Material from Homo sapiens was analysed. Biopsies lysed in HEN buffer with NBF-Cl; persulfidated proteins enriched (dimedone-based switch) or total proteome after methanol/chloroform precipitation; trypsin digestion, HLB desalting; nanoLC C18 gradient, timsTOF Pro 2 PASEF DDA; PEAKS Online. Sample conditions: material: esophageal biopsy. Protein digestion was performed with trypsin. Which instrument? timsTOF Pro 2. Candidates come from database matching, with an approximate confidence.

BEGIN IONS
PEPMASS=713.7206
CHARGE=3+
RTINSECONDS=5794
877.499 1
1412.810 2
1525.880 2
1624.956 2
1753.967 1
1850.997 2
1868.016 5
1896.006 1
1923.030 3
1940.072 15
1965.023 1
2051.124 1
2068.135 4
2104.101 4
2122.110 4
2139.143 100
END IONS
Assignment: AQADEVLQLREELEALRR [good, 90%]
PTMs: none
Chemical formula: C90H155N29O31
Calculated monoisotopic mass: 2138.1444 Da
Cleavages seen: 7 of 17
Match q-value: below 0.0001
Protein match: Periplakin (PPL, O60437)
Residues: 1005-1022
Organism: Homo sapiens
Ions assigned:
- y14^2, 877.50
- y11, 1412.81
- y12, 1525.88
- y13, 1624.96
- y14, 1753.97
- y15-H2O, 1851.00
- y16-NH3, 1923.03
- y16, 1940.07
- b17, 1965.02
- y17-NH3, 2051.12
- y17, 2068.14
- parent, 2139.14